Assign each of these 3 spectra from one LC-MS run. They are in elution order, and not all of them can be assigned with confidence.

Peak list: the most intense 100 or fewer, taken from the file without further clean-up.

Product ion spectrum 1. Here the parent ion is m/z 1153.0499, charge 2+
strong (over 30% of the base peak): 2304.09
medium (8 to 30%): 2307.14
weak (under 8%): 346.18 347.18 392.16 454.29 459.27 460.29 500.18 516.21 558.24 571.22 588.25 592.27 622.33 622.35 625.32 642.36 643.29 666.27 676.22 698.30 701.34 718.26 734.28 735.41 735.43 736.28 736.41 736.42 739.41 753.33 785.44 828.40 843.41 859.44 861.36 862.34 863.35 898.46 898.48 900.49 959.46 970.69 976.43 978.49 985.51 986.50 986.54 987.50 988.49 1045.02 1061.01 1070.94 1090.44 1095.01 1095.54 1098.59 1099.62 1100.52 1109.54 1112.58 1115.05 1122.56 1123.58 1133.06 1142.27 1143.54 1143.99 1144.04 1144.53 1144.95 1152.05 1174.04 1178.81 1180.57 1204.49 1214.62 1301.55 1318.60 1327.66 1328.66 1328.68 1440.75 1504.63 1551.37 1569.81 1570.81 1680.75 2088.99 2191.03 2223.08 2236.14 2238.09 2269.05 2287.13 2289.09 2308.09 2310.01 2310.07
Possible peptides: {"NTN(+0.98)GLTM(+15.99)QIDNLSYTYLGNR": "speculative, 30%", "NTNGLTM(+15.99)QIDNLSYTYLGNR via the M+1 peak": "speculative, 20%", "NTNGLTM(+15.99)QIDN(+0.98)LSYTYLGNR": "speculative, 5%", "anything else": "tentative, 45%"}
The 1 Da shift has two readings: isotope or deamidation.
Peak labels under the best match:
346.18	y3
459.27	y4
622.33	y5
843.41	y14-H2O^2
959.46	y16^2
2191.03	y19

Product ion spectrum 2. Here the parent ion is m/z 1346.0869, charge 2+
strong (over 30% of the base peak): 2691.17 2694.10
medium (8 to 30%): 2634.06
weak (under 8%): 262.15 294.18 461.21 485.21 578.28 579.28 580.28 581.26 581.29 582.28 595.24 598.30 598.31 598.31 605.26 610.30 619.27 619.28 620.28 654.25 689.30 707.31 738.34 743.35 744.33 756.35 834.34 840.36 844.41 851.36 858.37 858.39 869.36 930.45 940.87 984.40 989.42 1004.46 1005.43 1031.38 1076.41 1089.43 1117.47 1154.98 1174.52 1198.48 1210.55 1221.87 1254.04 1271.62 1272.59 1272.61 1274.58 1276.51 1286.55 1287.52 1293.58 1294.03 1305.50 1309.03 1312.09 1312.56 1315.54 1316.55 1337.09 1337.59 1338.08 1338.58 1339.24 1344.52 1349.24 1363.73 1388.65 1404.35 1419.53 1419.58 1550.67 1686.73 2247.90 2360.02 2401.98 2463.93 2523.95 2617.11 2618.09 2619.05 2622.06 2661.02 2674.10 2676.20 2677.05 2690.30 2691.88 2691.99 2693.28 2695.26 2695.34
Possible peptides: {"SPFEGTSYDGTYNPGIFNYGFN(+0.98)SR": "speculative, 20%", "SPFEGTSYDGTYNPGIFN(+0.98)YGFNSR": "speculative, 20%", "SPFEGTSYDGTYNPGIFNYGFNSR via the M+1 peak": "speculative, 10%", "anything else": "tentative, 50%"}
Peak labels under the best match:
262.15	y2
461.21	b4
581.26	y5
619.28	b6
744.33	y6
840.36	y7-H2O
851.36	b8-H2O
858.37	y7
869.36	b8
984.40	b9
1005.43	y8
1254.04	y22^2
1272.61	y11
1287.52	b12-H2O
1293.58	y23-H2O^2
1294.03	y23-NH3^2
1305.50	b12
1337.09	parent-H2O^2
1337.59	parent-H2O^2 M+1
1419.58	b13
1686.73	b16
2360.02	y21
2691.17	parent

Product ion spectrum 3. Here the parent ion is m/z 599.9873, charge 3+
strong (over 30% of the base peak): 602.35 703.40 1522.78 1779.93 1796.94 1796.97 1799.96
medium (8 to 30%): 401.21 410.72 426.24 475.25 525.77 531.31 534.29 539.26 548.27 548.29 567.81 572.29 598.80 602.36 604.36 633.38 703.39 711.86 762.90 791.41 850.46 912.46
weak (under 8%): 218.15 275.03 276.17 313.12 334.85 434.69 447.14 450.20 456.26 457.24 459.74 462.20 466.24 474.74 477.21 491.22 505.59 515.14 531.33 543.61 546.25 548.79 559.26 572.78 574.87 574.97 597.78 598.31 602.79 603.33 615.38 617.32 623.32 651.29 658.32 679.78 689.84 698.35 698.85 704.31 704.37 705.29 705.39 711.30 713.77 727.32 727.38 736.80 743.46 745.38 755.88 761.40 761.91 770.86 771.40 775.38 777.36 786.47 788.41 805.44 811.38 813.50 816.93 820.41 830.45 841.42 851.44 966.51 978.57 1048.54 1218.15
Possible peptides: {"FKVKENSNFTAELAAK via the M+1 peak": "tentative, 45%", "FKVKEN(+0.98)SNFTAELAAK": "speculative, 10%", "FKVKENSN(+0.98)FTAELAAK": "speculative, 5%", "anything else": "tentative, 40%"}
Peak labels under the best match:
218.15	y2
276.17	b2
450.20	SNFT internal
531.31	y5
539.26	b9-NH3^2
598.31	b10^2
598.80	b10^2 M+1
602.35	y6
689.84	b12-NH3^2
698.35	b12^2
698.85	b12^2 M+1
703.40	y7
711.86	y13^2
761.40	y14^2
816.93	b15-H2O^2
850.46	y8
1796.94	parent

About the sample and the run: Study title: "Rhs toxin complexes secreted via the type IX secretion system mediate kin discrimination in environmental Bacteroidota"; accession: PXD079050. Sampled organism(s): Chryseobacterium nematophagum. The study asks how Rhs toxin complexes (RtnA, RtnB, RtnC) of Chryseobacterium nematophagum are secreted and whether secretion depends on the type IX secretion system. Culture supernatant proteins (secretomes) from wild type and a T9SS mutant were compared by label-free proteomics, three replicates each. Experimental condition: material: culture supernatant (secreted proteins); genotype: wild type; time: overnight culture; extract: TCA precipitation. Digest: trypsin. Data acquired on timsTOF HT.